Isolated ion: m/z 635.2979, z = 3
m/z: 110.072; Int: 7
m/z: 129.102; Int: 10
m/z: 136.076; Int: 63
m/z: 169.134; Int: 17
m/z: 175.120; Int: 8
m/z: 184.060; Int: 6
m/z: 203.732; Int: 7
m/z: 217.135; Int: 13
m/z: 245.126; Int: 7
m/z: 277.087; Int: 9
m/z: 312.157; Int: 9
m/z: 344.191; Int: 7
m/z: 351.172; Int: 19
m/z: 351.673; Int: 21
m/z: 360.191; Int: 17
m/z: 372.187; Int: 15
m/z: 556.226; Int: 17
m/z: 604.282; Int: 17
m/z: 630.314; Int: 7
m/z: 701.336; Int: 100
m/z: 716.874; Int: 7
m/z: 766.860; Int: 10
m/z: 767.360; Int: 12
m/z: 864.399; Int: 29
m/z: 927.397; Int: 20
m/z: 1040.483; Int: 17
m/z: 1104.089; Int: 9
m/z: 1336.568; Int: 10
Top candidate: K[+114.0429]EPVDEDLYPEHYR
Conf.: very high, 99%
Chemical formula: C84H122N22O29
Monoisotopic mass: 1902.8748 Da
Matched intensity: 74%
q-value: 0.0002
Source protein: DNA (cytosine-5)-methyltransferase 1 (DNMT1, P26358)
Species: Homo sapiens
Order taken from the database: K1-E2, P3-V4, D5-D7, E11-Y13
Fragment annotation:
110.072 → Imm-H
136.076 → Imm-Y
175.120 → y1
312.157 → internal PVD
344.191 → a2
351.172 → y5 2+
372.187 → b2
556.226 → internal PVDED
604.282 → y4
701.336 → y5
766.860 → y12 2+
767.360 → y12 2+ M+1
864.399 → y6
927.397 → b7
1040.483 → b8
1336.568 → y10

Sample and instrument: Origin (species): Homo sapiens. enzyme=trypsin. Acquisition instrument: Q Exactive.